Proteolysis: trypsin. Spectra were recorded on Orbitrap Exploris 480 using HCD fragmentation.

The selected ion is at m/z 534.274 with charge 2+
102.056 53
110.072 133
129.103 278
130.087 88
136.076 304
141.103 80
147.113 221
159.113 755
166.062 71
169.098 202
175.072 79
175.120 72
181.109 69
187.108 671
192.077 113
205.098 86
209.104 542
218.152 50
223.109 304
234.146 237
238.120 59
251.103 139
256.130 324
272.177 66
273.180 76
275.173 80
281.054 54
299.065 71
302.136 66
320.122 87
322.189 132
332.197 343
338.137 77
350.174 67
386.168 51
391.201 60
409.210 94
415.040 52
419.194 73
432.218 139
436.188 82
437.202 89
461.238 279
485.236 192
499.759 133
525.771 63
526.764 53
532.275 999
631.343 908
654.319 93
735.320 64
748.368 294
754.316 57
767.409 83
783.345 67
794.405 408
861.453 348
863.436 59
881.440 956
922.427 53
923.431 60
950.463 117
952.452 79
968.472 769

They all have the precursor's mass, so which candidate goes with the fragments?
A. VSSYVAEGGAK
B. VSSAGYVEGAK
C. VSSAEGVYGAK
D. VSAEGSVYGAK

Choice A, VSSYVAEGGAK. The b and y ion matches total 12 for A, 7 for B, 7 for C and 6 for D.

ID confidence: 0.99
Peak assignments:
102.056 → immonium E
129.103 → y1-H2O
130.087 → y1-NH3
136.076 → immonium Y
147.113 → y1
159.113 → a2
169.098 → b2-H2O
175.072 → int. SS
187.108 → b2
218.152 → y2
223.109 → int. SY-CO
251.103 → int. SY
256.130 → b3-H2O
275.173 → y3
320.122 → int. SSY-H2O
332.197 → y4
338.137 → int. SSY
350.174 → int. SYV
409.210 → a4
419.194 → b4-H2O
432.218 → y9-H2O²⁺
437.202 → b4
461.238 → y5
532.275 → y6
631.343 → y7
794.405 → y8
863.436 → y9-H2O
881.440 → y9
950.463 → y10-H2O
968.472 → y10